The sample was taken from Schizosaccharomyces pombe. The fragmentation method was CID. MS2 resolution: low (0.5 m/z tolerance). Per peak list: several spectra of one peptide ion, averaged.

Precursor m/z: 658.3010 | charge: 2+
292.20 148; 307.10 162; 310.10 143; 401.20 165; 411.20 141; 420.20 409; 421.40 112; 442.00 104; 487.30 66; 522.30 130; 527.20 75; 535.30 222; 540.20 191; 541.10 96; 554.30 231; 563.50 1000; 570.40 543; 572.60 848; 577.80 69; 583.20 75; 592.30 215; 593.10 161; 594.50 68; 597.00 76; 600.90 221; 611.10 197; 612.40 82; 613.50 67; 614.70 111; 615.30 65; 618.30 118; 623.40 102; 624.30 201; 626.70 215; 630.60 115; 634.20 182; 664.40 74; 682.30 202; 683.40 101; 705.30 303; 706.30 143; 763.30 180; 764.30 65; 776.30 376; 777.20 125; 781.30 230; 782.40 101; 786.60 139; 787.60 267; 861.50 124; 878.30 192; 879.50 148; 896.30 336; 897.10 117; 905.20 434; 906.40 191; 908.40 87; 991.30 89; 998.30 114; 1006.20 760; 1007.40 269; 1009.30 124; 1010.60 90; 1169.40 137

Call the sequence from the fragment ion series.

The precursor appears at m/z 658.3010 with charge 2+; its neutral mass is 1314.587 Da.

y ions, from the C-terminus, starting at water plus a proton (19.018):
y 307.10: +288.08 = a gap that this step does not resolve
y 420.20: +113.10 = L/I
y 535.30: +115.10 = D
y 634.20: +98.90 = V
y 705.30: +71.10 = A
y 776.30: +71.00 = A
y 905.20: +128.90 = E
y 1006.20: +101.00 = T
The gap from the last y ion to the whole peptide (MH+) is 309.39, which corresponds to a gap that this step does not resolve

b ladder as read from the N-terminus, with a proton (1.007) as the base:
b 310.10: +309.09 = a gap that this step does not resolve
b 411.20: +101.10 = T
b 540.20: +129.00 = E
b 611.10: +70.90 = A
b 682.30: +71.20 = A
b 781.30: +99.00 = V
b 896.30: +115.00 = D
b 1009.30: +113.00 = L/I
b 1169.40: +160.10 = possibly C + G (order not shown)
Delta (MH+ - H2O - last b): 128.18 = K/Q

These singly charged ions give only part of the sequence: <gap 309.09>TEAAVDL<gap 160.10>(K/Q). L is written for L/I.

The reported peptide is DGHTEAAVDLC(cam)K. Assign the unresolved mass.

309.09 Da is DGH, whose residues add up to 309.107.
160.10 Da is C(cam), whose residues add up to 160.031.
Calculated mass 1314.587 Da; observed 1314.587 Da.

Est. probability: 99%
Annotated peaks: [(307.10, "y2"), (310.10, "b3"), (411.20, "b4"), (420.20, "y3"), (421.40, "y3 isotope"), (535.30, "y4"), (540.20, "b5"), (572.60, "y10++"), (583.20, "a6"), (600.90, "y11++"), (611.10, "b6"), (634.20, "y5"), (664.40, "b7-H2O"), (682.30, "b7"), (683.40, "b7 isotope"), (705.30, "y6"), (706.30, "y6 isotope"), (763.30, "b8-H2O"), (764.30, "b8-H2O isotope"), (776.30, "y7"), (777.20, "y7 isotope"), (781.30, "b8"), (782.40, "b8 isotope"), (878.30, "b9-H2O"), (896.30, "b9"), (905.20, "y8"), (991.30, "b10-H2O"), (1006.20, "y9"), (1009.30, "b10"), (1169.40, "b11")]